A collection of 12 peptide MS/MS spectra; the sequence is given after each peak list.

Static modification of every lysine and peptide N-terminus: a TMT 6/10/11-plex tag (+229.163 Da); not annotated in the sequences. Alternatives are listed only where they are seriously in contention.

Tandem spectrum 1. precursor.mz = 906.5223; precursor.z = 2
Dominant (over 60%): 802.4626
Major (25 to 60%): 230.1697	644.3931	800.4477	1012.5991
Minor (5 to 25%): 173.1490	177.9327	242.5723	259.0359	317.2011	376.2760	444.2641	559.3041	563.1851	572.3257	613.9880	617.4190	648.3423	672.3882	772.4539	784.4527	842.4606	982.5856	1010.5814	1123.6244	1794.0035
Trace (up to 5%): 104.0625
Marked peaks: 376.28 = y1, 802.46 = y6, 1012.60 = y8, 317.20 = b1, 559.30 = b4, 672.39 = b5, 800.45 = b6, 1010.58 = b8, 784.45 = y6-18, 1123.62 = y9-17, 644.39 = a5, 772.45 = a6, 982.59 = a8, 230.17 = intact tag
Best hit: SQGGIQPIPSQGGK
Probability: 90%
Calculated mass: 1811.0307 Da | Precursor error: -0.4 ppm | Backbone bonds with an ion: 6 of 13 | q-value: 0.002 | Precursor neutral mass: 1811.030 Da | Order not fixed by the main ion series: Q2-G4, P7-I8, P9-G13

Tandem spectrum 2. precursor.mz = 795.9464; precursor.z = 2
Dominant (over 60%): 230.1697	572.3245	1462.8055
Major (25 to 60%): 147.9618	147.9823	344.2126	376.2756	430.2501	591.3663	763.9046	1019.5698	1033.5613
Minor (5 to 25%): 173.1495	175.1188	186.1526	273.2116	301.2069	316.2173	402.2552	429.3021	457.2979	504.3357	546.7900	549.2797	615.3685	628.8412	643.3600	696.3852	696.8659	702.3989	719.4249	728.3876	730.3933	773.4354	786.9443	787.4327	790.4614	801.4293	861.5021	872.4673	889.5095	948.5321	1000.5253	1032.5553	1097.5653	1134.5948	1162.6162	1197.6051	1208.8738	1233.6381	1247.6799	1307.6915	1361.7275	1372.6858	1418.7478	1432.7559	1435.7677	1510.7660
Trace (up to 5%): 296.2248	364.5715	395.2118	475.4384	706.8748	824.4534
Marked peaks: 376.28 = y1, 504.34 = y2, 591.37 = y3, 719.42 = y4, 790.46 = y5, 861.50 = y6, 948.53 = y7, 1019.57 = y8, 1134.59 = y9, 1247.68 = y10, 344.21 = b1, 457.30 = b2, 572.32 = b3, 643.36 = b4, 730.39 = b5, 801.43 = b6, 872.47 = b7, 1000.53 = b8, 702.40 = y4-17, 773.44 = y5-17, 1197.61 = b10-18, 316.22 = a1, 429.30 = a2, 615.37 = a4, 786.94 = precursor-18^2, 787.43 = precursor-17^2, 230.17 = intact tag
Best hit: NLDASAAQSQK
Probability: 99%
Calculated mass: 1589.8779 Da | Precursor error: +0.2 ppm | Backbone bonds with an ion: 10 of 10 | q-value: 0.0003 | Precursor neutral mass: 1589.878 Da | Order not fixed by the main ion series: none

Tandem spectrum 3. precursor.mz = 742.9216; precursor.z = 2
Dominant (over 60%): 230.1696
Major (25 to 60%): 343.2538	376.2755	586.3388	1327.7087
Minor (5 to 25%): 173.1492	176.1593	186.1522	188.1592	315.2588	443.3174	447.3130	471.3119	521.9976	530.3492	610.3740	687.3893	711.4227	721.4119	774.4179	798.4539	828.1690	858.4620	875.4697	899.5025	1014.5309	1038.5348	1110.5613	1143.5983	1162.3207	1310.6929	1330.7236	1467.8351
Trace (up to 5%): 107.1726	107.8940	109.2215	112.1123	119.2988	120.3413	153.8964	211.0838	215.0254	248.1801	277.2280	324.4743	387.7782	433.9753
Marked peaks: 376.28 = y1, 447.31 = y2, 610.37 = y3, 711.42 = y4, 798.45 = y5, 899.50 = y6, 1014.53 = y7, 343.25 = b1, 471.31 = b2, 586.34 = b3, 687.39 = b4, 774.42 = b5, 875.47 = b6, 1038.53 = b7, 315.26 = a1, 443.32 = a2, 230.17 = intact tag
Best hit: LQDTSTYAK
Probability: 99%
Calculated mass: 1483.8288 Da | Precursor error: -0.1 ppm | Backbone bonds with an ion: 8 of 8 | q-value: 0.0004 | Precursor neutral mass: 1483.829 Da | Order not fixed by the main ion series: none

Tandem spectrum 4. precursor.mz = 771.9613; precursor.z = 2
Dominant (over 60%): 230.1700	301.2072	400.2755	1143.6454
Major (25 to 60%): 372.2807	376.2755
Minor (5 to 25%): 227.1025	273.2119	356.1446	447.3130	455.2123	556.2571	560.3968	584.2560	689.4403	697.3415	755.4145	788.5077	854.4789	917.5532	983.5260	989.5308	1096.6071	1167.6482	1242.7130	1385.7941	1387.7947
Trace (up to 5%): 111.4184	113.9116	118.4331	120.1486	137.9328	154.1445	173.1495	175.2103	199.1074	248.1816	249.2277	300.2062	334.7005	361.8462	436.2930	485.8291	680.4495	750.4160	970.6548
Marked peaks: 376.28 = y1, 447.31 = y2, 560.40 = y3, 689.44 = y4, 788.51 = y5, 917.55 = y6, 1143.65 = y8, 1242.71 = y9, 301.21 = b1, 400.28 = b2, 755.41 = b5, 854.48 = b6, 983.53 = b7, 1096.61 = b8, 1167.65 = b9, 273.21 = a1, 372.28 = a2, 199.11 = internal PE-28, 227.10 = internal PE, 356.14 = internal PEE, 455.21 = internal VPEE, 584.26 = internal PEEVE, 697.34 = internal PEEVEL, 230.17 = intact tag
Best hit: AVPEEVELAK
Probability: 99%
Calculated mass: 1541.9071 Da | Precursor error: +0.6 ppm | Backbone bonds with an ion: 8 of 9 | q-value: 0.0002 | Precursor neutral mass: 1541.908 Da | Order not fixed by the main ion series: P3-E4

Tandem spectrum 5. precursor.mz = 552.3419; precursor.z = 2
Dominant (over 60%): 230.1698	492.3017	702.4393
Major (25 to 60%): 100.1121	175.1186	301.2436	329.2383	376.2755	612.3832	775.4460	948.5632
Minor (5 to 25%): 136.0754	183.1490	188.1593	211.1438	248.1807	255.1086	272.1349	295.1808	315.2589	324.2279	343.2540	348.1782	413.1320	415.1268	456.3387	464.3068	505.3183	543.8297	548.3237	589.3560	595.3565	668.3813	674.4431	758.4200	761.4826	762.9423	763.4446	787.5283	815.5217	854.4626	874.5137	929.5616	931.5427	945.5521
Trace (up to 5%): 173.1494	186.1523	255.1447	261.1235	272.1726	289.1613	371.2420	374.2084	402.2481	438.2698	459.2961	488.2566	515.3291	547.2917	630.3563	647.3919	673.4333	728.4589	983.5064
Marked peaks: 175.12 = y1, 289.16 = y2, 402.25 = y3, 515.33 = y4, 612.38 = y5, 775.45 = y6, 329.24 = b1, 492.30 = b2, 589.36 = b3, 702.44 = b4, 815.52 = b5, 929.56 = b6, 272.13 = y2-17, 595.36 = y5-17, 758.42 = y6-17, 301.24 = a1, 464.31 = a2, 674.44 = a4, 787.53 = a5, 543.83 = precursor-17^2, 183.15 = internal PL-28, 211.14 = internal PL, 261.12 = internal YP, 324.23 = internal PLI, 374.21 = internal YPL, 438.27 = internal PLIN, 136.08 = imm. Y, 230.17 = intact tag
Best hit: VYPLINR
Probability: 99%
Calculated mass: 1102.6702 Da | Precursor error: -0.8 ppm | Backbone bonds with an ion: 6 of 6 | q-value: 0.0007 | Precursor neutral mass: 1102.669 Da | Order not fixed by the main ion series: none

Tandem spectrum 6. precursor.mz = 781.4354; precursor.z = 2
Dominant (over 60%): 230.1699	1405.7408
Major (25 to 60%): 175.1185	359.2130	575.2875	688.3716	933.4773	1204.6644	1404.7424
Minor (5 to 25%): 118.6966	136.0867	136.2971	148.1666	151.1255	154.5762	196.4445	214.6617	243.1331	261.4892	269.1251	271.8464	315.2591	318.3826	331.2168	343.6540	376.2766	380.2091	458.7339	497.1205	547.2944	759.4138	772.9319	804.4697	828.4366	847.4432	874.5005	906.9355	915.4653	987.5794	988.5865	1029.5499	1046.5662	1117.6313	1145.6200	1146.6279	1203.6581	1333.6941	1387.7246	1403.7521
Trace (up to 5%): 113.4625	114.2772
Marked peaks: 175.12 = y1, 874.50 = y8, 987.58 = y9, 1203.66 = y11, 359.21 = b1, 575.29 = b3, 688.37 = b4, 759.41 = b5, 933.48 = b7, 1046.57 = b8, 1145.62 = b9, 1387.72 = b11, 828.44 = b6-18, 915.47 = b7-18, 331.22 = a1, 547.29 = a3, 1117.63 = a9, 772.93 = precursor-17^2, 230.17 = intact tag
Best hit: ESEIASSLVLER
Probability: 99%
Calculated mass: 1560.8562 Da | Precursor error: +0.0 ppm | Backbone bonds with an ion: 8 of 11 | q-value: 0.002 | Precursor neutral mass: 1560.856 Da | Order not fixed by the main ion series: S2-E3, L10-E11

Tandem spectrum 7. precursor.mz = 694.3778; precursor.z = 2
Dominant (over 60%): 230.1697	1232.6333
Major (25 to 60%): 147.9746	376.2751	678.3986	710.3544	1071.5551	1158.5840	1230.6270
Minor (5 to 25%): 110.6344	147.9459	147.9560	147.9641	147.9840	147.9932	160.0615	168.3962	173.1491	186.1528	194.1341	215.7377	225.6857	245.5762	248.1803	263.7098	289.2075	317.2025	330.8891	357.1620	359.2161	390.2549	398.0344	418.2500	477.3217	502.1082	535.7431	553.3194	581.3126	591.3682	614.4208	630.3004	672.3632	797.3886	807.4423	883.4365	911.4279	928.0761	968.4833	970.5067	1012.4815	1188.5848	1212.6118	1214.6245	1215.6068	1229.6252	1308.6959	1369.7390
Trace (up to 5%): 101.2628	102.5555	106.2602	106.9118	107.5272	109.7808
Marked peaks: 376.28 = y1, 477.32 = y2, 591.37 = y3, 678.40 = y4, 807.44 = y5, 970.51 = y6, 1071.56 = y7, 317.20 = b1, 418.25 = b2, 581.31 = b3, 710.35 = b4, 797.39 = b5, 911.43 = b6, 1012.48 = b7, 289.21 = a1, 390.25 = a2, 553.32 = a3, 883.44 = a6, 230.17 = intact tag
Best hit: STYESNTK
Probability: 99%
Calculated mass: 1386.7397 Da | Precursor error: +1.0 ppm | Backbone bonds with an ion: 7 of 7 | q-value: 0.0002 | Precursor neutral mass: 1386.741 Da | Order not fixed by the main ion series: none

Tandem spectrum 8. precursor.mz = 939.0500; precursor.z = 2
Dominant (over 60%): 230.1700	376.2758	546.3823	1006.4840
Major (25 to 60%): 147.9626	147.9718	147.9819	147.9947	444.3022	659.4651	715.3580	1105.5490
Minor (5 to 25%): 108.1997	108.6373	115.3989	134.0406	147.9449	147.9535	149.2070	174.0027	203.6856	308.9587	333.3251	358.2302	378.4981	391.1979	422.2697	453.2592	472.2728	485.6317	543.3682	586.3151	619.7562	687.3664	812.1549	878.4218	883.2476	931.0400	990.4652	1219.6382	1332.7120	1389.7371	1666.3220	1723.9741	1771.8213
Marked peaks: 376.28 = y1, 546.38 = y3, 659.47 = y4, 358.23 = b1, 472.27 = b2, 586.32 = b3, 715.36 = b4, 878.42 = b5, 1006.48 = b6, 1105.55 = b7, 687.37 = a4, 391.20 = internal YQV, 230.17 = intact tag
Best hit: QNNEYQVLLGIK
Probability: 99%
Calculated mass: 1876.0824 Da | Precursor error: +1.6 ppm | Backbone bonds with an ion: 10 of 11 | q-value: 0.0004 | Precursor neutral mass: 1876.085 Da | Order not fixed by the main ion series: G10-I11

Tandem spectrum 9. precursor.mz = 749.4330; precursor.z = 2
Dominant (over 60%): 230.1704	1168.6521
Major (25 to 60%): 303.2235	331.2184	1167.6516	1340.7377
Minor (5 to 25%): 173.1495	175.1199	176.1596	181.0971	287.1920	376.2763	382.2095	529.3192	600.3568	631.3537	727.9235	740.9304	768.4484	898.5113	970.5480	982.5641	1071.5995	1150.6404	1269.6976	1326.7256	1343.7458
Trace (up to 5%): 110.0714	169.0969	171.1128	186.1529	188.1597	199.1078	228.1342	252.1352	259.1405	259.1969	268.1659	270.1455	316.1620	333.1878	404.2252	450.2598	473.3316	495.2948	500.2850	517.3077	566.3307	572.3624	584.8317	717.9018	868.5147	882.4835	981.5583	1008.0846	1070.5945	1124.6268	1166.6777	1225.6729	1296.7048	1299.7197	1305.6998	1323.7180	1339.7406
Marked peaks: 175.12 = y1, 333.19 = y3, 404.23 = y4, 517.31 = y5, 631.35 = y6, 898.51 = y9, 1070.59 = y11, 1167.65 = y12, 331.22 = b1, 529.32 = b3, 600.36 = b4, 768.45 = b6, 981.56 = b8, 259.14 = y2-17, 316.16 = y3-17, 500.29 = y5-17, 303.22 = a1, 572.36 = a4, 252.14 = internal PTA-18, 268.17 = internal PAV, 270.15 = internal PTA, 382.21 = internal PAVN, 495.29 = internal PAVNL, 566.33 = internal PAVNLA, 230.17 = intact tag
Best hit: TPTAPAVNLAGTR
Probability: 99%
Calculated mass: 1496.8514 Da | Precursor error: +0.0 ppm | Backbone bonds with an ion: 10 of 12 | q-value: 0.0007 | Precursor neutral mass: 1496.851 Da | Order not fixed by the main ion series: P5-A6, G11-T12

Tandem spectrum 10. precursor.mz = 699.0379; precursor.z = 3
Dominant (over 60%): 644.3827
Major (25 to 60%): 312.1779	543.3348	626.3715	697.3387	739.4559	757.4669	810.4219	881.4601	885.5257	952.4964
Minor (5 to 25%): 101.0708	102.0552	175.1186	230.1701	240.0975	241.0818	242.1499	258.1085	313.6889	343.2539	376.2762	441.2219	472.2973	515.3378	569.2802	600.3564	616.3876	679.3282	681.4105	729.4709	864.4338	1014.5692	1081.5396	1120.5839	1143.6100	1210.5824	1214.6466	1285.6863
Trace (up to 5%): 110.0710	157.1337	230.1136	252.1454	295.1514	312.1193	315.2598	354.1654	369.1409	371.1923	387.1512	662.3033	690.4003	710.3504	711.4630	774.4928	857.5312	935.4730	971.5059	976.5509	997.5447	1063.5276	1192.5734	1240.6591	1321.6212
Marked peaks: 175.12 = y1, 312.18 = y2, 441.22 = y3, 569.28 = y4, 697.34 = y5, 810.42 = y6, 881.46 = y7, 952.50 = y8, 1081.54 = y9, 1210.58 = y10, 343.25 = b1, 472.30 = b2, 543.33 = b3, 644.38 = b4, 757.47 = b5, 885.53 = b6, 1014.57 = b7, 1143.61 = b8, 1214.65 = b9, 1285.69 = b10, 295.15 = y2-17, 679.33 = y5-18, 864.43 = y7-17, 935.47 = y8-17, 1063.53 = y9-18, 1192.57 = y10-18, 1321.62 = y11-17, 626.37 = b4-18, 739.46 = b5-18, 997.54 = b7-17, 315.26 = a1, 515.34 = a3, 616.39 = a4, 729.47 = a5, 857.53 = a6, 230.11 = internal QE-28, 240.10 = internal QE-18, 242.15 = internal LQ, 258.11 = internal QE, 369.14 = internal QEE-18, 371.19 = internal LQE, 387.15 = internal QEE, 101.07 = imm. Q, 102.06 = imm. E, 110.07 = imm. H, 230.17 = intact tag
Best hit: LEATLQEEAAIQQEHR
Probability: 99%
Calculated mass: 2094.0908 Da | Precursor error: +0.5 ppm | Backbone bonds with an ion: 15 of 15 | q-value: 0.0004 | Precursor neutral mass: 2094.092 Da | Order not fixed by the main ion series: none

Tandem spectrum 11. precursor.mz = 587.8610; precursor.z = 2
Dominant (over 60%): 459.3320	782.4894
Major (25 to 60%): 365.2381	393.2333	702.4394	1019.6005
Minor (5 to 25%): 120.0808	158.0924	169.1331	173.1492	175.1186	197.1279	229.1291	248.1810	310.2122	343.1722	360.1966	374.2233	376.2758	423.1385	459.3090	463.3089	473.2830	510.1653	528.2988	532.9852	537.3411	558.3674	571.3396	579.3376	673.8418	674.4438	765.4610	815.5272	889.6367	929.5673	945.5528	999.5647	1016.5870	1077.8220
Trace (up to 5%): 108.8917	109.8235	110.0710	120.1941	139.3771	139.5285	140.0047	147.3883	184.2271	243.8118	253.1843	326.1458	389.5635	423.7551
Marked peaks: 175.12 = y1, 360.20 = y3, 473.28 = y4, 782.49 = y7, 393.23 = b1, 702.44 = b4, 815.53 = b5, 929.57 = b6, 158.09 = y1-17, 229.13 = y2-17, 343.17 = y3-17, 765.46 = y7-17, 571.34 = b3-18, 365.24 = a1, 674.44 = a4, 169.13 = internal PV-28, 197.13 = internal PV, 310.21 = internal PVI, 537.34 = internal PVILN
Best hit: YPVILNAR
Probability: 98%
Calculated mass: 1173.7073 Da | Precursor error: +0.1 ppm | Backbone bonds with an ion: 5 of 7 | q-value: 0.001 | Precursor neutral mass: 1173.707 Da | Order not fixed by the main ion series: P2-I4

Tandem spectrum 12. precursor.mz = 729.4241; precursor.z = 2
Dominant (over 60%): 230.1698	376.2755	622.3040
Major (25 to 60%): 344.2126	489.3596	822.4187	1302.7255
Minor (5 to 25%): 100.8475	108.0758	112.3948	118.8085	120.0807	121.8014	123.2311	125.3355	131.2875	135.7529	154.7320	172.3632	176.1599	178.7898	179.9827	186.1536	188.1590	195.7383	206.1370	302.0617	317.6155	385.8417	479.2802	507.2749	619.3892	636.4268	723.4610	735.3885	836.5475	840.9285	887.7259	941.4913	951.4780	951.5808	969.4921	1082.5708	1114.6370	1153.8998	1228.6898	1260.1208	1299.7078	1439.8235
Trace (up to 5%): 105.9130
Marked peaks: 376.28 = y1, 489.36 = y2, 636.43 = y3, 723.46 = y4, 836.55 = y5, 951.58 = y6, 1114.64 = y7, 344.21 = b1, 507.27 = b2, 622.30 = b3, 735.39 = b4, 822.42 = b5, 969.49 = b6, 1082.57 = b7, 951.48 = b6-18, 479.28 = a2, 941.49 = a6, 120.08 = imm. F, 230.17 = intact tag
Best hit: NYDLSFLK
Probability: 99%
Calculated mass: 1456.8332 Da | Precursor error: +0.3 ppm | Backbone bonds with an ion: 7 of 7 | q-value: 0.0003 | Precursor neutral mass: 1456.834 Da | Order not fixed by the main ion series: none

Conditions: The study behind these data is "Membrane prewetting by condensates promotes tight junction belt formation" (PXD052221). organism=Canis lupus familiaris. The sample was digested using trypsin. Analysis was carried out on Orbitrap Fusion Lumos.